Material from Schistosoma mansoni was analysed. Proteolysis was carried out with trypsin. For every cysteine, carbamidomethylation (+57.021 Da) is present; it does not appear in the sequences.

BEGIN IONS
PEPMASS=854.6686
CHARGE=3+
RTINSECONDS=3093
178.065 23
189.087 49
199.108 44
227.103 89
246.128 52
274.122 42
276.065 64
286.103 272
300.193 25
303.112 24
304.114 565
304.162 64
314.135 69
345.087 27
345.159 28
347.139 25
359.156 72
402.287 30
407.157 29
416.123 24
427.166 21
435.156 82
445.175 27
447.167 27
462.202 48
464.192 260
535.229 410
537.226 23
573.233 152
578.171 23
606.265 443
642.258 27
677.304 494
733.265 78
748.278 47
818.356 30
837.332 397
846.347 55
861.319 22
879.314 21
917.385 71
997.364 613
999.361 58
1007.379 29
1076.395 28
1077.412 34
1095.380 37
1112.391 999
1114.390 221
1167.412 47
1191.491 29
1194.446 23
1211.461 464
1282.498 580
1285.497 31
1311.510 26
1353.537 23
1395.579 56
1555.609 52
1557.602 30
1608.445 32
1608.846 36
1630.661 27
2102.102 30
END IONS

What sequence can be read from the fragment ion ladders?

The precursor sits at m/z 854.6686 with charge 3+, so the neutral mass is 2560.984 Da.

y series, read from the C-terminus, beginning at water plus a proton (19.018):
y2 304.162: +285.144 = a gap (could be E + R, or V + W, in either order)
y3 464.192: +160.030 = C(+57.02)
y4 535.229: +71.037 = A
y5 606.265: +71.036 = A
y6 677.304: +71.039 = A
y7 837.332: +160.028 = C(+57.02)
y8 997.364: +160.032 = C(+57.02)
y9 1112.391: +115.027 = D
y10 1211.461: +99.070 = V
y11 1282.498: +71.037 = A
y12 1395.579: +113.081 = L/I
y13 1555.609: +160.030 = C(+57.02)
Final y -> MH+: 1006.38 = unidentified residues

b ladder, starting at 1.007 for a proton, read from the N-terminus:
b2 189.087: +188.080 = a gap (could be G + M, or S + T, in either order)
b3 304.114: +115.027 = D
b4 435.156: +131.042 = M
b(n) 748.278: +313.122 = unidentified residues
b(n) 879.314: +131.036 = M
b(n) 1007.379: +128.065 = Q
b(n) 1167.412: +160.033 = C(+57.02)

Partial sequence: [gap 188.080]DM[gap 313.122]MQCLAVDCCAAAC[gap 285.144]. I and L are not distinguished.

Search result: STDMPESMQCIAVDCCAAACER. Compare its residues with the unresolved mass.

- ST: calculated 188.080, observed 188.080
- PES: calculated 313.127, observed 313.122
- ER: calculated 285.144, observed 285.144
Total: 2560.978 Da calculated, 2560.984 Da from the precursor.

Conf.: 0.99
Fragment matches: y2 (304.162), y3 (464.192), y4 (535.229), y5 (606.265), y6 (677.304), y7 (837.332), y8 (997.364), y9 (1112.391), y10 (1211.461), y11 (1282.498), y12 (1395.579), y13 (1555.609), b2 (189.087), b3 (304.114), b4 (435.156), b7 (748.278), b8 (879.314), b9 (1007.379), b10 (1167.412), y3-NH3 (447.167), b3-H2O (286.103), b8-H2O (861.319), a4 (407.157), internal-PE-CO (199.108), internal-PE (227.103), internal-CI-CO (246.128), internal-CI (274.122), internal-DC (276.065), internal-CAA (303.112), internal-PES (314.135), internal-CIA (345.159), internal-SMQ (347.139), internal-TDMP (445.175), internal-PESMQ (573.233), internal-PESMQC (733.265)